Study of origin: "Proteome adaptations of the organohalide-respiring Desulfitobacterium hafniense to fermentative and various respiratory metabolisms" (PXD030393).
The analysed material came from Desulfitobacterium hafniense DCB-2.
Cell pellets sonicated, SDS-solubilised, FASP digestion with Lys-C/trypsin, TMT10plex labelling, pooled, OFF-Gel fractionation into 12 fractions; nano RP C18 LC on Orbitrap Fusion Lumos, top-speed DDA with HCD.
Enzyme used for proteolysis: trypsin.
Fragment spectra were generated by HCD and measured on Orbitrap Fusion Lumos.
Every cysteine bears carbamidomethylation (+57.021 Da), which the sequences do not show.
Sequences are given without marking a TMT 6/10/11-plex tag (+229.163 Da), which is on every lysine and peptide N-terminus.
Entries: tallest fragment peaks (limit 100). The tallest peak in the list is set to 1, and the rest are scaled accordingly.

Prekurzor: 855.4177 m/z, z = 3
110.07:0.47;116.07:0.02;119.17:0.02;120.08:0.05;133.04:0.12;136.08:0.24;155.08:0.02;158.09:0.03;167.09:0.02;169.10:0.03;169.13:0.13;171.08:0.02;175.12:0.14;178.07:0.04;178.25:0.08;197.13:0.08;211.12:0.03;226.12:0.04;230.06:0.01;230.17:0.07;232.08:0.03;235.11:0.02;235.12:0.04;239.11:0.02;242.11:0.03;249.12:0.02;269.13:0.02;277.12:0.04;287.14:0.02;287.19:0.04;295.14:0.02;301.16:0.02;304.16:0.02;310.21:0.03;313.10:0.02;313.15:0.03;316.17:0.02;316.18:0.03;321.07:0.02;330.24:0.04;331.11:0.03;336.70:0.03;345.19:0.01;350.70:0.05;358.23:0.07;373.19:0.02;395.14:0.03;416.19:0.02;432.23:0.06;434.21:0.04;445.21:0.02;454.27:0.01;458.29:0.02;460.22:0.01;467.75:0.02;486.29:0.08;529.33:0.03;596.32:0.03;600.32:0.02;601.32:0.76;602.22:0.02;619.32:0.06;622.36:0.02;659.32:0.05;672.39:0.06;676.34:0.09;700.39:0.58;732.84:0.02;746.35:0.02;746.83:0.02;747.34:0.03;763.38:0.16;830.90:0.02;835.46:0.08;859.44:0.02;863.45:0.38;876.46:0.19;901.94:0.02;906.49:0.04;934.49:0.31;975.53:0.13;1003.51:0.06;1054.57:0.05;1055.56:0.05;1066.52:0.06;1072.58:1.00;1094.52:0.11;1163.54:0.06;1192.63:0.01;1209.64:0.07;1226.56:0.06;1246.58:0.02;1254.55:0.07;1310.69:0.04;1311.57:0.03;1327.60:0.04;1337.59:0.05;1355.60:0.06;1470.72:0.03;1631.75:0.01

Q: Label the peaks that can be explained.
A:
175.12 y1
304.16 y2
226.12 y3^2
619.32 y5
676.34 y6
763.38 y7
876.46 y8
975.53 y9
1072.58 y10
1209.64 y11
1310.69 y12
1470.72 y13
287.19 b1
358.23 b2
486.29 b3
601.32 b4
700.39 b5
863.45 b6
934.49 b7
1094.52 b8
1254.55 b9
1355.60 b10
746.83 b11^2
158.09 y1-NH3
287.14 y2-NH3
434.21 y3-NH3
301.16 y5-H2O^2
659.32 y6-NH3
746.35 y7-NH3
373.19 y7-H2O^2
859.44 y8-NH3
1054.57 y10-H2O
1055.56 y10-NH3
1192.63 y11-NH3
596.32 y11-H2O^2
1337.59 b10-H2O
330.24 a2
458.29 a3
672.39 a5
835.46 a6
906.49 a7
1066.52 a8
1226.56 a9
1327.60 a10
155.08 internal GP
169.10 internal PA
169.13 internal PV-CO
197.13 internal PV
211.12 internal TH-CO
232.08 internal AC
235.11 internal YA
235.12 internal HP
239.11 internal TH
242.11 internal SGP
249.12 internal FE-CO
277.12 internal FE
310.21 internal PVL
313.15 internal SGPA
316.17 internal PAF
321.07 internal CC
395.14 internal YAC
445.21 internal PAFE
454.27 internal PVLSG
110.07 immonium H
120.08 immonium F
133.04 immonium C(cam)
136.08 immonium Y
230.17 whole tag
747.34 b11^2+i

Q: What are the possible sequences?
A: GAQDVYACCTHPVLSGPAFER
Confidence: high

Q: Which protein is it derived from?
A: Ribose-phosphate pyrophosphokinase (prs, B8FY56), residues 240 to 260.